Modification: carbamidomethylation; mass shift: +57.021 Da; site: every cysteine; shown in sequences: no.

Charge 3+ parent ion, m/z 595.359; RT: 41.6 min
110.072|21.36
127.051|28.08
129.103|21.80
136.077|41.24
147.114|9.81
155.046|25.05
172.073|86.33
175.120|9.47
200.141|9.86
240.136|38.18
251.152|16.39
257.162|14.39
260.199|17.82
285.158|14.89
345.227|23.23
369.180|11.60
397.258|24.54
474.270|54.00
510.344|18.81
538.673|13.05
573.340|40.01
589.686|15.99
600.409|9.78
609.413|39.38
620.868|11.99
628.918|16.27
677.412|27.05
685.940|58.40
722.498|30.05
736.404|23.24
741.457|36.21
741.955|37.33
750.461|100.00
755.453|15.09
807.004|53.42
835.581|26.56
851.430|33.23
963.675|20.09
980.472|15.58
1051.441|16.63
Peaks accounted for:
147.114	y1 +K
260.199	y2 +L
397.258	y3 +H
510.344	y4 +I
609.413	y5 +V
722.498	y6 +I
835.581	y7 +L
963.675	y8 +K
600.409	y10 2+ +HV
628.918	y11 2+ +G
685.940	y12 2+ +N
750.461	y13 2+ +E
807.004	y14 2+ +I
172.073	b2 +GN
285.158	b3 +I
129.103	y1-H2O
741.457	y13-H2O 2+
741.955	y13-NH3 2+
155.046	b2-NH3
257.162	a3
589.686	parent-NH3 3+
251.152	int IH
110.072	imm H
Candidate sequences: {"GNIENGHVKLIVIHLK": "99%"}
Modifications: none
Formula: C81H138N24O21
Matched intensity: 63%
Bond coverage: 13 of 15
From protein: F-box only protein 15 (FBXO15, Q8NCQ5)
Position in protein: 380-395
Protein's organism: Homo sapiens
Order taken from the database: G1-N2, H7-V8

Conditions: Taxonomy: Homo sapiens. Digestion of the proteins employed trypsin. Frag. method: HCD.